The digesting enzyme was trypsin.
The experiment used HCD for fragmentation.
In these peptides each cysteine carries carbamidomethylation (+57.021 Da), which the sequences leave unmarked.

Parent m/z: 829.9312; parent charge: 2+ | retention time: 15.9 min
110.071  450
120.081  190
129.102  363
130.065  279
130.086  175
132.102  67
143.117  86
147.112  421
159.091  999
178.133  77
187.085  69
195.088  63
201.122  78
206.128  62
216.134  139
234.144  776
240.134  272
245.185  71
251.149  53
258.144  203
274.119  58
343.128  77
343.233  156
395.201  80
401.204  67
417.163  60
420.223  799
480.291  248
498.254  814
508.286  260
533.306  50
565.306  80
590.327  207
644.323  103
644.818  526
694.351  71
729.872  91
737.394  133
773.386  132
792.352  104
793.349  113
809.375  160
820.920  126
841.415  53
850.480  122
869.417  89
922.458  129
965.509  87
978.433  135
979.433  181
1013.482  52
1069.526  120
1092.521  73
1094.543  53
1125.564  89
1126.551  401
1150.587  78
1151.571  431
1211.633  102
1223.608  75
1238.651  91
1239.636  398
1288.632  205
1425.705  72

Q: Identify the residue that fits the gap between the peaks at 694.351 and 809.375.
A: With a residue mass of 115.027, aspartate (D) matches the gap of 115.024.

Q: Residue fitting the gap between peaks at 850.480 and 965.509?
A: The gap amounts to 115.029; the matching residue is aspartate (D) at residue mass 115.027.

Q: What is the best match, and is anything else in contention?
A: LSGLHGQ(deam)DLFGIWSK
Chance of being right: 0.99

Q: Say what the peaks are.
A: 147.112 (y1), 234.144 (y2), 420.223 (y3), 533.306 (y4), 590.327 (y5), 737.394 (y6), 850.480 (y7), 965.509 (y8), 1094.543 (y9), 1151.571 (y10), 1288.632 (y11), 644.818 (y11(2+)), 729.872 (y13(2+)), 773.386 (y14(2+)), 201.122 (b2), 258.144 (b3), 508.286 (b5), 565.306 (b6), 694.351 (b7), 809.375 (b8), 922.458 (b9), 1069.526 (b10), 1126.551 (b11), 1239.636 (b12), 1425.705 (b13), 129.102 (y1-H2O), 130.086 (y1-NH3), 216.134 (y2-H2O), 240.134 (b3-H2O), 792.352 (b8-NH3), 480.291 (a5), 1211.633 (a12), 820.920 (prec-H2O(2+)), 195.088 (int HG), 251.149 (int LH), 274.119 (int WS), 395.201 (int SGLH), 110.071 (immonium H), 120.081 (immonium F), 159.091 (immonium W)

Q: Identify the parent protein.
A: Prostatic acid phosphatase (ACP3, P15309), residues 194 to 208.

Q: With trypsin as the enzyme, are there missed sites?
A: Zero.